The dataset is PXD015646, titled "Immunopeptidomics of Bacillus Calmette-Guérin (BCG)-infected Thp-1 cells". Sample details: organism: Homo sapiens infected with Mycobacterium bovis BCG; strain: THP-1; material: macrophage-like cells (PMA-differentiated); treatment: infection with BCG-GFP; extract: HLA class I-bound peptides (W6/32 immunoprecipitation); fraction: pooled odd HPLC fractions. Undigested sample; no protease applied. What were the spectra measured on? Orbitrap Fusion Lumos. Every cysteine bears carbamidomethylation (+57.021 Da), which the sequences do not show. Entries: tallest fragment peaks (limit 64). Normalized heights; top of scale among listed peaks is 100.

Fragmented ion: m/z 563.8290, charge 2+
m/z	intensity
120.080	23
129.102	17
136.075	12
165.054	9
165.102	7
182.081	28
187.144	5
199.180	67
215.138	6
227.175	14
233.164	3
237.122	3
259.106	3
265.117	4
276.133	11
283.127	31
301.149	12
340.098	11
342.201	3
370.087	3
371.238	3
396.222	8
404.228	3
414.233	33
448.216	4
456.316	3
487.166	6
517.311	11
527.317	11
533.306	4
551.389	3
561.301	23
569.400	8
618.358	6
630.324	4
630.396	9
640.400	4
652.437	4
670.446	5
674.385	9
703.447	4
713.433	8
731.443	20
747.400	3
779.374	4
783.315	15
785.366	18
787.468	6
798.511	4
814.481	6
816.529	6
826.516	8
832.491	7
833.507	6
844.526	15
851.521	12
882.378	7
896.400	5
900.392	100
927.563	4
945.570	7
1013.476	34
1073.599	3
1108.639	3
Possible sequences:
1. FQKILTLTY (almost certain)
Mods: none
Theoretical neutral mass: 1125.6434 Da
Error: +0.0 ppm
Matched intensity: 31%
Backbone bonds with an ion: 7 of 8
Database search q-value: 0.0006
Protein: Signal recognition particle receptor subunit alpha (SRPRA, P08240)
Peak annotations: immonium F = 120.080, immonium Y = 136.075, y1 = 182.081, b2-NH3 = 259.106, y2-H2O = 265.117, b2 = 276.133, y2 = 283.127, b3 = 404.228, int KILT = 456.316, b4 = 517.311, b5 = 630.396, a6 = 703.447, b6-H2O = 713.433, b6 = 731.443, a7 = 816.529, b7-H2O = 826.516, y7-H2O = 833.507, b7 = 844.526, y7 = 851.521, b8-H2O = 927.563, b8 = 945.570